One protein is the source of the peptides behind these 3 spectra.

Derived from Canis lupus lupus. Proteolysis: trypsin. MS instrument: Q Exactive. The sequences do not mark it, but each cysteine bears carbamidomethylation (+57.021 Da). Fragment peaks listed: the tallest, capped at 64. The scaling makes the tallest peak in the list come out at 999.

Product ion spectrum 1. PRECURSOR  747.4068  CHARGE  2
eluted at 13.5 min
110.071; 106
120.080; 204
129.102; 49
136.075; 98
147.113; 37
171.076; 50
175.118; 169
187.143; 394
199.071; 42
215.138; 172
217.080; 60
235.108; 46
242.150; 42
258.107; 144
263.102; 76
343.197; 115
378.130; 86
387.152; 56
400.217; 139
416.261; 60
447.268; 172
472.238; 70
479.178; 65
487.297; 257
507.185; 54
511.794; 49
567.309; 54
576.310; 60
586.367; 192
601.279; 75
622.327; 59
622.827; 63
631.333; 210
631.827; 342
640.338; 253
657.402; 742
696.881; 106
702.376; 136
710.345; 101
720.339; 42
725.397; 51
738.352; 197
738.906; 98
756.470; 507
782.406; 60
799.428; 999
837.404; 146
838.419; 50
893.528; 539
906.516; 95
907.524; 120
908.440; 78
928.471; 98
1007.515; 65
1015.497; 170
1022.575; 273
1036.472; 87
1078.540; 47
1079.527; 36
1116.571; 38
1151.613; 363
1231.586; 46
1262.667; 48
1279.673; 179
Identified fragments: y1 +R = 175.118 | y3 +QL = 416.261 | y4 +A = 487.297 | y5 +V = 586.367 | y6 +A = 657.402 | y7 +V = 756.470 | y8 +H = 893.528 | y8^2 = 447.268 | y9 +E = 1022.575 | y9^2 = 511.794 | y10 +E = 1151.613 | y10^2 = 576.310 | y11 +Q = 1279.673 | y11^2 = 640.338 | y12^2 +L = 696.881 | b2 +TL = 215.138 | b3 +Q = 343.197 | b4 +E = 472.238 | b5 +E = 601.279 | b7 +HV = 837.404 | b8 +A = 908.440 | b9 +V = 1007.515 | b10 +A = 1078.540 | y10-18^2 = 567.309 | y11-18^2 = 631.333 | y11-17^2 = 631.827 | a2 = 187.143 | int. LQ = 242.150 | int. QE = 258.107 | int. QEE = 387.152 | Imm-H = 110.071
Match: TLQEEHVAVAQLR
Certainty: high, 99%
Alternative assignments: none

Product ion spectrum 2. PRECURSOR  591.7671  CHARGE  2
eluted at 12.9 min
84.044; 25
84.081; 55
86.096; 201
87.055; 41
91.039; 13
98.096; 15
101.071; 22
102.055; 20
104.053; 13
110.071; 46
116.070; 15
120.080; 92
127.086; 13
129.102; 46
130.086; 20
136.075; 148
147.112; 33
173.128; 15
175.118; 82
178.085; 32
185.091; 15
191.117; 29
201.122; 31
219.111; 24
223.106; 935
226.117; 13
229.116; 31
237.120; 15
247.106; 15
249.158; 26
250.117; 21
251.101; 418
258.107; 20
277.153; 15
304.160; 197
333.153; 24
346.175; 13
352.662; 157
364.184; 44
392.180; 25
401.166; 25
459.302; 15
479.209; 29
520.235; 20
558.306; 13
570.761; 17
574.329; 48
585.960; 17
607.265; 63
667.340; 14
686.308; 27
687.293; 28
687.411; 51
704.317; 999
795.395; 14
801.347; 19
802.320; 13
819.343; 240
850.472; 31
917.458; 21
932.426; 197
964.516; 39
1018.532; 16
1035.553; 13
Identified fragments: y1 +R = 175.118 | y2 +E = 304.160 | y4 +TD = 520.235 | y5 +S = 607.265 | y6 +P = 704.317 | y6^2 = 352.662 | y7 +D = 819.343 | y8 +L = 932.426 | b2 +SY = 251.101 | b3 +L = 364.184 | b4 +D = 479.209 | y6-18 = 686.308 | y6-17 = 687.293 | y7-17 = 802.320 | y7-18^2 = 401.166 | b3-18 = 346.175 | a2 = 223.106 | int. PS = 185.091 | int. LD-28 = 201.122 | int. LD = 229.116 | int. YL-28 = 249.158 | int. YL = 277.153 | int. YLD = 392.180 | Imm-E-18 = 84.044 | Imm-L/I = 86.096 | Imm-E = 102.055 | Imm-Y = 136.075
Match: SYLDPSTDER
Certainty: high, 99%
Alternative assignments: none

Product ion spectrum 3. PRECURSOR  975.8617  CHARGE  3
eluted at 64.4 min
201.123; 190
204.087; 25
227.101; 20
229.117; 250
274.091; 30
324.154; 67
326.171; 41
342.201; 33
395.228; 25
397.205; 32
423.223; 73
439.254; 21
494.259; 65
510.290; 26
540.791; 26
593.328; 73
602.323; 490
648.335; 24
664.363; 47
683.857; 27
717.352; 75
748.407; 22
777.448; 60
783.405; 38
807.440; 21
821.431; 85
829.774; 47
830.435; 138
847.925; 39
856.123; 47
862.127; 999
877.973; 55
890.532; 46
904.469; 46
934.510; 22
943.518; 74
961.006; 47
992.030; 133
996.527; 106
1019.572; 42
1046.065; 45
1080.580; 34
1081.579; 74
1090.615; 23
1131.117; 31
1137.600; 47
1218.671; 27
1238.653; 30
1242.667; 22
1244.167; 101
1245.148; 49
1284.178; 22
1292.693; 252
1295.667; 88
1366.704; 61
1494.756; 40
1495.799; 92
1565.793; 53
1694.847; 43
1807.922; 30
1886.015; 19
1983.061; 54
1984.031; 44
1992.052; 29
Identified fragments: y6 = 602.323 | y7 +D = 717.352 | y8 +I = 830.435 | y9 +I = 943.518 | y10 +H = 1080.580 | y10^2 = 540.791 | y11 +G = 1137.600 | y12 +T = 1238.653 | y13 +G = 1295.667 | y13^2 = 648.335 | y14 +A = 1366.704 | y14^2 = 683.857 | y15 +Q = 1494.756 | y16 +A = 1565.793 | y16^2 = 783.405 | y17 +E = 1694.847 | y17^2 = 847.925 | y18 +L = 1807.922 | y18^2 = 904.469 | y19^2 +L = 961.006 | y20 +A = 1992.052 | y20^2 = 996.527 | y21^2 +V = 1046.065 | y22^2 +A = 1081.579 | y23^2 +V = 1131.117 | y25^2 +PE = 1244.167 | y26^2 +P = 1292.693 | y26^3 = 862.127 | b2 +DL = 229.117 | b3 +L = 342.201 | b4 +P = 439.254 | b9 = 934.510 | b20 = 1983.061 | b20^2 = 992.030 | y26-17^2 = 1284.178 | a2 = 201.123 | int. PE = 227.101 | int. PPE = 324.154 | int. PEV = 326.171 | int. PEVA = 397.205 | int. PPEV = 423.223 | int. PPEVA = 494.259 | int. PPEVAV = 593.328
Match: DLLPPEVAVALLEAQAGTGHIIDPATSAR
Certainty: high, 99%
Alternative assignments: none

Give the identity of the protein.
Plectin (PLEC, A0A8I3N0L9).